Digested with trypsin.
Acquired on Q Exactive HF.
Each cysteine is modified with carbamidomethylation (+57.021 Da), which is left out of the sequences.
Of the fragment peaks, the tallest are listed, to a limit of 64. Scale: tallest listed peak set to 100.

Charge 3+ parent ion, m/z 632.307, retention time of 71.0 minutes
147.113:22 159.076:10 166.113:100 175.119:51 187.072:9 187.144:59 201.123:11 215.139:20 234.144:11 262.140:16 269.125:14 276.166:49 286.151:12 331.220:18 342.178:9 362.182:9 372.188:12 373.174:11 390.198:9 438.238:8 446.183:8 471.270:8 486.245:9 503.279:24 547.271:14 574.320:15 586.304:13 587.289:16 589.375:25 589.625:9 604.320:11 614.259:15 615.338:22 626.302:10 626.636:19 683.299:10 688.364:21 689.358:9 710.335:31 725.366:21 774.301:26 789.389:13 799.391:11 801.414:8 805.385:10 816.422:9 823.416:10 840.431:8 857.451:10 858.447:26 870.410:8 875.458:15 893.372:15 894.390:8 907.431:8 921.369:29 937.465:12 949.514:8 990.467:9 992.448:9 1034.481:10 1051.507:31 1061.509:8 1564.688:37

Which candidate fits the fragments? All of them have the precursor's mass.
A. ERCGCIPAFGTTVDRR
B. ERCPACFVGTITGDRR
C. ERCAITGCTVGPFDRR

(B)

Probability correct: 0.99
Fragment matches: int. GT (159.076), y2^2 (166.113), y1 (175.119), int. TI-CO (187.144), int. TI (215.139), b2-NH3 (269.125), b2 (286.151), y2 (331.220), y8^2 (438.238), b3 (446.183), y4-NH3 (486.245), y5-H2O (586.304), y5-NH3 (587.289), y5 (604.320), p-H2O^3 (626.302), p-H2O^3 M+1 (626.636), y13^2 (725.366), b6 (774.301), y7-NH3 (801.414), y14^2 (805.385), y8-H2O (857.451), y8-NH3 (858.447), a7 (893.372), b7 (921.369), b14 (1564.688)